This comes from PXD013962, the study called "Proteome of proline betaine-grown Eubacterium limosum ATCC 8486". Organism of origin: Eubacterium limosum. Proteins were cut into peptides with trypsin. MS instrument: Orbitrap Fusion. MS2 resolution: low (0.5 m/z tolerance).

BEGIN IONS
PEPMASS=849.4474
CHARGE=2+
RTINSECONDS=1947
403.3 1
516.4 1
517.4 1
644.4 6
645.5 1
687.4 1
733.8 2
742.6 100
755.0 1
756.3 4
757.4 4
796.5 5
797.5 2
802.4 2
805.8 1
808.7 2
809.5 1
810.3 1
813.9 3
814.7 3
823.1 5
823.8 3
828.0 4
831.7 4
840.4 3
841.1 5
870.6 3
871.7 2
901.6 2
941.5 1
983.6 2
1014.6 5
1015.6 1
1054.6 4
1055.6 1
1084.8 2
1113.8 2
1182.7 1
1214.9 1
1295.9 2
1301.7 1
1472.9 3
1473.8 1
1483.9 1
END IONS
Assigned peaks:
- y13^2, 742.6
- y6, 644.4
- y7, 757.4
- b9, 1054.6
- prec-18^2, 840.4
- y8, 870.6
- y8 M+1, 871.7
- y6 M+1, 645.5
- b9 M+1, 1055.6
Call: DVPC[Carbamidomethyl]NEILIQINAAK (very strong, 99%)
PTMs: carbamidomethylation on C4 | Chemical formula: C73H124N20O24S | Matched intensity: 61% | Bond coverage: 4 of 14 | Protein match: Metal-sensing transcriptional repressor (B2M23_06745, A0A0U2UBK0) | Position in protein: 32-46 | Neutral mass: 1696.880 Da | Stretches of unproven order: D1-V2, P3-I7, Q10-K15